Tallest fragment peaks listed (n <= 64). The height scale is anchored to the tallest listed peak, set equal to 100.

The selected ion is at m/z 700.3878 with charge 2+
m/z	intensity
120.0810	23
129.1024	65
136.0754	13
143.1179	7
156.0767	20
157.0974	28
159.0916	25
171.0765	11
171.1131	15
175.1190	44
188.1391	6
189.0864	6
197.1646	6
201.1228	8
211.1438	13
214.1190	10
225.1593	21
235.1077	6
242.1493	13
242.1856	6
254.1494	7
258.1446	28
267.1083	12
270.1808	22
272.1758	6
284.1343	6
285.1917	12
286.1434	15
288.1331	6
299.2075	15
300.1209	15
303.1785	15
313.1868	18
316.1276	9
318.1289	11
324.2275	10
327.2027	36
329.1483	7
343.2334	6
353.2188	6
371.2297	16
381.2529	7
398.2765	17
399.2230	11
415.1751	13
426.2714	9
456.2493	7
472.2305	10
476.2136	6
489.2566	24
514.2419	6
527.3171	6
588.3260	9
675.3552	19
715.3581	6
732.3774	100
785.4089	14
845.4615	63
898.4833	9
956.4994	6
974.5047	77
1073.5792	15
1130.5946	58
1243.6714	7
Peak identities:
m/z 732.3774: y6+
m/z 974.5047: y8+
m/z 129.1024: a2+
m/z 845.4615: y7+
m/z 1130.5946: y10+
m/z 175.1190: y1+
m/z 327.2027: b4+
m/z 157.0974: b2+
m/z 258.1446: internal LGS
m/z 159.0916: imm W
m/z 489.2566: y3+
m/z 270.1808: b3+
m/z 675.3552: y5+
m/z 398.2765: a5+
m/z 171.1131: internal IG
m/z 1073.5792: y9+
m/z 299.2075: a4+
m/z 303.1785: y2+
m/z 399.2230: internal IGVE
m/z 472.2305: y3-NH3+
m/z 588.3260: y4+
m/z 426.2714: b5+
m/z 143.1179: internal IG-CO
m/z 1243.6714: y11+
m/z 956.4994: y8-H2O+
m/z 242.1856: a3+
m/z 715.3581: y6-NH3+
Interpretation: GVIGVELGSVWQR
P(correct): 0.99
Other possibilities: -
Calculated mass: 1398.7619 Da
Mass error: -0.6 ppm
Bond coverage: 11 of 12
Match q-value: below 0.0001
Protein match: Dihydrolipoyl dehydrogenase, mitochondrial (Dld, O08749)
Position in protein: 222-234
Species: Mus musculus
Observed mass: 1398.761 Da

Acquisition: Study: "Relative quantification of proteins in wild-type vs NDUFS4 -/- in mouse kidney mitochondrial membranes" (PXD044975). Taxon: Mus musculus. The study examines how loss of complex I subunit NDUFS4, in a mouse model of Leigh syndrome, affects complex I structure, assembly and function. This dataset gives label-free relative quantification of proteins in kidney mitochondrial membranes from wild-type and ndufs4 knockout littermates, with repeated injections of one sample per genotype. The sample: material: kidney mitochondrial membranes; genotype: wild type; health: healthy; time: age 4-5 weeks. The proteins underwent trypsin digestion. Mass spectrometer: Q Exactive HF. Fragmentation method: HCD.